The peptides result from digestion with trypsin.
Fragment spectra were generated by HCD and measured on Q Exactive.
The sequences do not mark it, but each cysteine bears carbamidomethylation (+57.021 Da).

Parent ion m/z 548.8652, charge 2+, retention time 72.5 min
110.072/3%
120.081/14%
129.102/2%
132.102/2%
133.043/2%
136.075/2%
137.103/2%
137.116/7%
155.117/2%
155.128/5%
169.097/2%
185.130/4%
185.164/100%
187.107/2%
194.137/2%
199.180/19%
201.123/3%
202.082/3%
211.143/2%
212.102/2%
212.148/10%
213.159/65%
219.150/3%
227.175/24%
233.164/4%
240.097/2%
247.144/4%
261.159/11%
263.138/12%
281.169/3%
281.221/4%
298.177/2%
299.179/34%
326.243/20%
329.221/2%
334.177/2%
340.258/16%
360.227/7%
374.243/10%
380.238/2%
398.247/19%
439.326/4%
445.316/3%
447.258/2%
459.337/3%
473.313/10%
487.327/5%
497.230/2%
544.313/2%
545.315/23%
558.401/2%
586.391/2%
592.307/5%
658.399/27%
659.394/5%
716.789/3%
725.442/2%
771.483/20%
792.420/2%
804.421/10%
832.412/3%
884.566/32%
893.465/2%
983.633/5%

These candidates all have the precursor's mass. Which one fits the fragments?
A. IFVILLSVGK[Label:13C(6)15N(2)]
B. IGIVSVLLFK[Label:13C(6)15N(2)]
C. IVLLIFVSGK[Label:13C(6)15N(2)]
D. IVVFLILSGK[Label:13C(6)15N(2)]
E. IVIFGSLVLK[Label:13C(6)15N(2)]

IVLLIFVSGK[Label:13C(6)15N(2)] (C).

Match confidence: very high
Explained peaks: [(155.128, "y_1"), (212.148, "y_2"), (299.179, "y_3"), (398.247, "y_4"), (545.315, "y_5"), (658.399, "y_6"), (771.483, "y_7"), (884.566, "y_8"), (983.633, "y_9"), (213.159, "b_2"), (326.243, "b_3"), (439.326, "b_4"), (137.116, "y_1-H2O"), (194.137, "y_2-H2O"), (281.169, "y_3-H2O"), (380.238, "y_4-H2O"), (185.164, "a_2"), (169.097, "VS-H2O internal"), (187.107, "VS internal"), (199.180, "LL-CO internal"), (219.150, "FV-CO internal"), (227.175, "LL internal"), (233.164, "IF-CO internal"), (247.144, "FV internal"), (261.159, "IF internal"), (334.177, "FVS internal"), (340.258, "LLI internal"), (360.227, "IFV internal"), (374.243, "LIF internal"), (447.258, "IFVS internal"), (473.313, "LIFV internal"), (487.327, "LLIF internal"), (120.081, "immonium F")]